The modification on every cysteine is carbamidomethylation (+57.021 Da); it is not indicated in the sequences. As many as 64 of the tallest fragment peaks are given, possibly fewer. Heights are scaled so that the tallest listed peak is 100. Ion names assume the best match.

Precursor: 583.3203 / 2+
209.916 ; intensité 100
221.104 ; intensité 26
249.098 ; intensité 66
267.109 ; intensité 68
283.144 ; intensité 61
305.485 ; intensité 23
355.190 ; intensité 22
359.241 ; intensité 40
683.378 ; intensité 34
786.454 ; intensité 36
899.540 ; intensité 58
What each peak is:
359.241 → y3
786.454 → y7
899.540 → y8
267.109 → b2
249.098 → b2-18
Peptide matches:
- EHLQAIDALR	good, 90%
Modified residues: none | Theoretical neutral mass: 1164.6251 Da | Cleavages seen: 3 of 9 | Observed mass: 1164.626 Da

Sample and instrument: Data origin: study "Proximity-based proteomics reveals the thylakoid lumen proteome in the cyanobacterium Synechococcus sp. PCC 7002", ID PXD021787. The study covers Synechococcus sp. and Picosynechococcus sp. PCC 7002. Conditions of this sample: strain: PCC 7002; material: cells; medium: A+ medium, 37 °C, continuous light; treatment: biotin-phenol 2.5 mM 30 min then H2O2 10 mM 1 min (APEX2 labelling); extract: streptavidin enrichment of biotinylated proteins, on-bead trypsin digest. Digest: trypsin. The mass spectrometer was Q Exactive HF-X. These are deconvoluted peaks, so an ion of higher charge, the precursor included, can appear at its 1+ m/z.